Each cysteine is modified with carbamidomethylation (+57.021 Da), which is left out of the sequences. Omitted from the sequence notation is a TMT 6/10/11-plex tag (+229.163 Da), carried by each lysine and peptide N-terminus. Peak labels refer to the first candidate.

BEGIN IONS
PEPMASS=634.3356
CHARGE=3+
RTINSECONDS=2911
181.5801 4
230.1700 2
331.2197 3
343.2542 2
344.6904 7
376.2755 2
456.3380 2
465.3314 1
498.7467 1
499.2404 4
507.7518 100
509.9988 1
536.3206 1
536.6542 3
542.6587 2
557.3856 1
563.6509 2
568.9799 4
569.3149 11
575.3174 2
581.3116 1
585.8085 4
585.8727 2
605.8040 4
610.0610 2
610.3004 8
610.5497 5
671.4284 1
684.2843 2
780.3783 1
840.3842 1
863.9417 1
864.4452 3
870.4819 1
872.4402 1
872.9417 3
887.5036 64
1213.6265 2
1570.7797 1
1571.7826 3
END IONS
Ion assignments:
y(2)	331.22
y(5)²⁺	344.69
y(8)²⁺	507.75
b(1)	343.25
b(2)	456.34
b(3)	557.39
b(4)	671.43
b(6)	887.50
b(9)	1213.63
b(12)	1570.78
b(13)²⁺	863.94
y(8)-H2O²⁺	498.75
y(8)-NH3²⁺	499.24
b(6)-NH3	870.48
PNDEVE internal	684.28
intact tag	230.17
First choice: ILTNTDPNDEVERR
Certainty: very strong
Monoisotopic mass: 1899.9853 Da
Error: -0.2 ppm
Matched intensity: 73%
Bonds covered: 8 of 13
From protein: Glycophorin-binding protein 130 (GBP130, Q8I6U8)
Species: Plasmodium falciparum
Observed mass: 1899.985 Da

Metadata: The sample comes from Plasmodium falciparum 3D7. Recorded for this sample: strain: 3D7 DiCre PP7-HA:loxP; material: schizonts (saponin-lysed parasite pellet); medium: RPMI 1640 with Albumax II in human erythrocytes; extract: SMOAC phosphopeptide enrichment, basic reversed-phase fractionation; tmt channels: vehicle (DMSO) vs rapamycin-induced PP7 disruption, 5 each; fraction: fraction 4. The enzyme used for digestion was trypsin. Instrument: Orbitrap Eclipse, CID.